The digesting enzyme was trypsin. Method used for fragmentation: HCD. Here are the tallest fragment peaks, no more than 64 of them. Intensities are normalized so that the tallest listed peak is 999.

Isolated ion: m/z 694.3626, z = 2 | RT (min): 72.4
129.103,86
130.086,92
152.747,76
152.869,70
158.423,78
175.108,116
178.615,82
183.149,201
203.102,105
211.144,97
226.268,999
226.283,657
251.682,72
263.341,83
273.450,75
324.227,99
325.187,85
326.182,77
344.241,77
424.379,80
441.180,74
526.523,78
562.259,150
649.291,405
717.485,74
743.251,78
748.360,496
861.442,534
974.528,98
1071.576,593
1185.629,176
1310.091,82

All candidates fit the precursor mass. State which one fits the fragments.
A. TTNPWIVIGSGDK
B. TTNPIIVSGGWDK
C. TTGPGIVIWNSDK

B
Matching b and y ions: 4 for A, 8 for B and 5 for C.

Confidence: 99%
Annotated peaks: 1071.58 (y10+), 861.44 (y8+), 748.36 (y7+), 649.29 (y6+), 183.15 (internal PI-CO), 1185.63 (y11+), 562.26 (y5+), 175.11 (a2+), 203.10 (b2+), 324.23 (internal PII), 974.53 (y9+), 211.14 (internal PI), 130.09 (y1-NH3+), 129.10 (y1-H2O+), 325.19 (internal NPI)